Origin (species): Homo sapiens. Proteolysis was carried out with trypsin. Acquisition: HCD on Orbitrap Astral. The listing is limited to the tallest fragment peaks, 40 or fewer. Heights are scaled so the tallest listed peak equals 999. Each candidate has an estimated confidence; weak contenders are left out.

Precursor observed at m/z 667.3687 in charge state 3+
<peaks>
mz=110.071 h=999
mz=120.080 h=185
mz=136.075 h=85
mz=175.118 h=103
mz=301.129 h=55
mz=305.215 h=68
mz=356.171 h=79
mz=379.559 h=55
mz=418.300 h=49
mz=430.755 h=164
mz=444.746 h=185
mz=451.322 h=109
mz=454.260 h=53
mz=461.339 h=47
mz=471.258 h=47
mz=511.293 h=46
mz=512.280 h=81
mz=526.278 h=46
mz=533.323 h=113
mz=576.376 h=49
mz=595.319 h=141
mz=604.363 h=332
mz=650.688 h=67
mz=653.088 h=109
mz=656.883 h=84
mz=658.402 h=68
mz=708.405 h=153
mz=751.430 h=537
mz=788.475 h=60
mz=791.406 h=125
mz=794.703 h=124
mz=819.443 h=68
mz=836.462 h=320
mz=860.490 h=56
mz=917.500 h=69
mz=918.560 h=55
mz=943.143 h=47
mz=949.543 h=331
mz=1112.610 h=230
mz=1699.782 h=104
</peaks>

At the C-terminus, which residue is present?
Arginine, written R.

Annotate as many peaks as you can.
175.12 y1; 595.32 y5; 708.41 y6; 836.46 y7; 949.54 y8; 1112.61 y9; 418.30 b1; 533.32 b2; 604.36 b3; 751.43 b4; 444.75 b5++; 526.28 b6++; 819.44 y7-NH3; 576.38 a3; 301.13 internal HY; 356.17 internal AFH; 110.07 immonium H; 120.08 immonium F; 136.08 immonium Y; 305.22 tag ion

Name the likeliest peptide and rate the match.
1) [+304.2071]-IDAFHYIQLGTVYR | 99%